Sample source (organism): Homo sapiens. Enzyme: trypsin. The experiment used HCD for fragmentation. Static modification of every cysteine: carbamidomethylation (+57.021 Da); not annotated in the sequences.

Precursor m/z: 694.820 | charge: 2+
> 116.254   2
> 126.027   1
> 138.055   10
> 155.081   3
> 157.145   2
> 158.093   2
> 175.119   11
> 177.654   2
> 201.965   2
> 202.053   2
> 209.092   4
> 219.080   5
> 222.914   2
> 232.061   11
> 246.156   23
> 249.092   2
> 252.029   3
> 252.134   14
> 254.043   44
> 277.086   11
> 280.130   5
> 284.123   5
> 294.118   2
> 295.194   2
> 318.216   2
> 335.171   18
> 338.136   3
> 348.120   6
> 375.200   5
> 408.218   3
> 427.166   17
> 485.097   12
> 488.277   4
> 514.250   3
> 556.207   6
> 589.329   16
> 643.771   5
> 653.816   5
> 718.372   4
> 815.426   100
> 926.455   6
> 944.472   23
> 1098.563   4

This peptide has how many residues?
Residues: 12.

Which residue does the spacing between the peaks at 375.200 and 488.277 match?
With a residue mass of 113.084, leucine or isoleucine (L/I) matches the gap of 113.077.

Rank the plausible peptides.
{"EPAM(ox)EPETLEAR": 0.99}

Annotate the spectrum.
158.093 is y1-NH3, 175.119 is y1, 209.092 is b2-H2O, 219.080 is internal-AM(ox), 246.156 is y2, 249.092 is internal-M(ox)E-CO, 277.086 is internal-M(ox)E, 280.130 is b3-H2O, 348.120 is internal-AM(ox)E, 375.200 is y3, 408.218 is y7^2+, 427.166 is b4-H2O, 488.277 is y4, 556.207 is b5-H2O, 589.329 is y5, 718.372 is y6, 815.426 is y7, 926.455 is y8-H2O, 944.472 is y8

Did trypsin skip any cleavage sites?
The peptide contains none.

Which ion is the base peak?
m/z 815.426 = y7; the last 7 residues (PETLEAR), charge 1+.

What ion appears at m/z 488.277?
You are looking at y4 at m/z 488.277, which corresponds to the last 4 residues (LEAR), charge 1+.

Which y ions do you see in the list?
y1, y2, y3, y4, y5, y6, y7 and y8.